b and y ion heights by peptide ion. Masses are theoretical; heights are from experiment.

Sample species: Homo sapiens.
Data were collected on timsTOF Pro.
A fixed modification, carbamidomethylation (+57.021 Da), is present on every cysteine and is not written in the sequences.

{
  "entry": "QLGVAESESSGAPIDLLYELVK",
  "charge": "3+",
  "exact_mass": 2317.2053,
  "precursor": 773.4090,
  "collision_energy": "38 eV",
  "peaks": [[1504.83, 15, "y14"], [1202.70, 37, "y10"], [1116.52, 15, "b12"], [1045.48, 15, "b11"], [992.57, 15, "y8"], [988.46, 16, "b10"], [901.43, 14, "b9"], [877.54, 16, "y7"], [860.95, 24, "y16++"], [814.39, 16, "b8"], [764.46, 61, "y6"], [685.35, 32, "b7"], [651.37, 11, "y5"], [601.86, 100, "y10++"], [598.32, 53, "b6"], [553.33, 19, "y9++"], [488.31, 14, "y4"], [469.28, 13, "b5"], [439.27, 5, "y7++"], [398.24, 21, "b4"], [359.27, 27, "y3"], [299.17, 15, "b3"]]
}

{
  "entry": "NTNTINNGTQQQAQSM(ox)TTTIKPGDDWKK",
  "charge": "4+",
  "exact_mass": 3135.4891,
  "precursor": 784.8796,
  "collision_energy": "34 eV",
  "peaks": [[1288.69, 23, "y11"], [1187.64, 11, "y10"], [1104.04, 91, "y19++"], [1058.49, 49, "b10"], [975.98, 49, "y17++"], [973.51, 18, "y8"], [930.43, 60, "b9"], [911.95, 77, "y16++"], [876.44, 63, "y15++"], [845.42, 69, "y7"], [829.38, 40, "b8"], [812.41, 69, "y14++"], [772.36, 62, "b7"], [768.89, 51, "y13++"], [748.36, 55, "y6"], [658.32, 100, "b6"], [576.31, 33, "y4"], [544.27, 58, "b5"], [487.26, 79, "y8++"], [431.19, 49, "b4"]]
}

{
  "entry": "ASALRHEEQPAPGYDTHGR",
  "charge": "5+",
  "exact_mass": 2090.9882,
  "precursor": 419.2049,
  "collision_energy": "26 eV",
  "peaks": [[894.44, 35, "b8"], [805.36, 45, "y7"], [765.40, 13, "b7"], [748.34, 25, "y6"], [636.36, 47, "b6"], [585.27, 58, "y5"], [560.28, 77, "b10++"], [511.75, 100, "b9++"], [499.30, 26, "b5"], [470.25, 57, "y4"], [451.71, 52, "y8++"], [447.73, 86, "b8++"], [403.18, 55, "y7++"], [383.20, 65, "b7++"], [374.67, 47, "y6++"], [369.20, 70, "y3"], [293.14, 55, "y5++"]]
}

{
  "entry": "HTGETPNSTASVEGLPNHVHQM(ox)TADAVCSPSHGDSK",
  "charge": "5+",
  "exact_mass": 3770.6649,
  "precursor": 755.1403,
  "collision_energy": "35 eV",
  "peaks": [[1182.54, 44, "b12"], [1083.47, 21, "b11"], [1073.47, 61, "y10"], [996.44, 76, "b10"], [974.40, 8, "y9"], [925.40, 18, "b9"], [824.35, 77, "b8"], [814.37, 37, "y8"], [737.32, 53, "b7"], [727.34, 21, "y7"], [623.28, 80, "b6"], [591.77, 100, "b12++"], [537.24, 39, "y10++"], [526.23, 55, "b5"], [463.20, 23, "b9++"], [425.18, 23, "b4"], [312.14, 76, "b6++"]]
}

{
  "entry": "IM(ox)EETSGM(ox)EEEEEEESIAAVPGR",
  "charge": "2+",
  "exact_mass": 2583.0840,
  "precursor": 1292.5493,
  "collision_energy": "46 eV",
  "peaks": [[1544.71, 50, "y14"], [1157.58, 47, "y11"], [1028.54, 45, "y10"], [770.45, 73, "y8"], [764.31, 52, "b7"], [683.42, 72, "y7"], [620.26, 65, "b5"], [570.34, 100, "y6"], [519.21, 46, "b4"], [499.30, 61, "y5"], [428.26, 41, "y4"], [329.19, 38, "y3"], [261.13, 37, "b2"]]
}

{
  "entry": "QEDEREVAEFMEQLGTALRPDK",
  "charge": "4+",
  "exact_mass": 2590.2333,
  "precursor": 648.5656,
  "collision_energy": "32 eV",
  "peaks": [[1227.67, 35, "y11"], [1098.63, 21, "y10"], [1086.47, 15, "b9"], [970.57, 25, "y9"], [957.43, 22, "b8"], [857.48, 55, "y8"], [853.43, 23, "y15++"], [800.46, 32, "y7"], [787.32, 9, "b6"], [753.39, 26, "y13++"], [747.31, 32, "b12++"], [699.41, 47, "y6"], [682.79, 23, "b11++"], [679.86, 35, "y12++"], [658.28, 15, "b5"], [628.38, 35, "y5"], [617.27, 24, "b10++"], [614.34, 100, "y11++"], [549.82, 32, "y10++"], [543.74, 33, "b9++"], [515.29, 25, "y4"], [485.79, 31, "y9++"], [400.73, 5, "y7++"], [373.14, 36, "b3"], [314.69, 46, "y5++"], [262.14, 37, "y2"], [258.11, 16, "b2"]]
}

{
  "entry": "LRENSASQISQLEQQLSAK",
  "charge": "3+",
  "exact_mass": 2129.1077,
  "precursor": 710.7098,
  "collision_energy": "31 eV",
  "peaks": [[1244.68, 30, "y11"], [1214.61, 34, "b11"], [1131.60, 56, "y10"], [1086.55, 23, "b10"], [1044.57, 26, "y9"], [999.52, 10, "b9"], [992.51, 36, "b18++"], [916.51, 27, "y8"], [913.47, 32, "b16++"], [886.44, 55, "b8"], [856.93, 32, "b15++"], [803.43, 97, "y7"], [792.90, 46, "b14++"], [758.38, 34, "b7"], [674.38, 49, "y6"], [671.35, 62, "b6"], [664.35, 23, "b12++"], [622.85, 45, "y11++"], [607.81, 29, "b11++"], [600.31, 54, "b5"], [566.30, 37, "y10++"], [546.32, 36, "y5"], [543.78, 49, "b10++"], [522.79, 38, "y9++"], [513.28, 31, "b4"], [500.26, 46, "b9++"], [458.76, 27, "y8++"], [443.72, 100, "b8++"], [418.27, 58, "y4"], [402.22, 32, "y7++"], [379.69, 37, "b7++"], [336.18, 52, "b6++"], [305.18, 50, "y3"]]
}

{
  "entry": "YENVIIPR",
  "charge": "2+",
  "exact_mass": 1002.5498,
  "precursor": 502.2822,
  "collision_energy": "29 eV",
  "peaks": [[840.49, 36, "y7"], [711.45, 55, "y6"], [597.41, 58, "y5"], [498.34, 100, "y4"], [407.16, 73, "b3"], [293.11, 41, "b2"]]
}

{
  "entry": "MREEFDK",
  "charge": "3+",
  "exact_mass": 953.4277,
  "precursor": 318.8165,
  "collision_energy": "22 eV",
  "peaks": [[667.29, 64, "y5"], [546.23, 55, "b4"], [538.25, 45, "y4"], [412.20, 100, "y6++"], [334.15, 57, "y5++"], [288.15, 18, "b2"], [262.14, 64, "y2"]]
}

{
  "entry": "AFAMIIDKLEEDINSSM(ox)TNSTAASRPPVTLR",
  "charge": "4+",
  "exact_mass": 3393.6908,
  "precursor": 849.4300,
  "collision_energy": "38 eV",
  "peaks": [[1253.12, 82, "y23++"], [1003.56, 23, "b9"], [953.48, 52, "y18++"], [896.45, 88, "y17++"], [889.44, 37, "b16++"], [852.94, 43, "y16++"], [845.92, 62, "b15++"], [809.42, 43, "y15++"], [745.38, 71, "b13++"], [735.90, 62, "y14++"], [688.84, 100, "b12++"], [685.38, 48, "y13++"], [682.42, 15, "y6"], [502.29, 80, "b9++"], [498.80, 7, "y9++"], [421.19, 68, "b4"], [290.15, 91, "b3"]]
}

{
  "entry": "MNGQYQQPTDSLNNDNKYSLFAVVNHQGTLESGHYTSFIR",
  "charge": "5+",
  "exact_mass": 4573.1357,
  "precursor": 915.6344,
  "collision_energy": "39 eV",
  "peaks": [[1196.57, 29, "y10"], [1132.07, 100, "y20++"], [1067.53, 32, "y9"], [1058.53, 61, "y19++"], [980.49, 38, "y8"], [923.95, 46, "y16++"], [866.92, 51, "y15++"], [850.35, 46, "b7"], [786.41, 53, "y6"], [734.36, 31, "y13++"], [722.29, 95, "b6"], [623.35, 48, "y5"], [594.23, 45, "b5"], [522.30, 38, "y4"], [431.17, 73, "b4"], [303.11, 58, "b3"], [246.09, 82, "b2"]]
}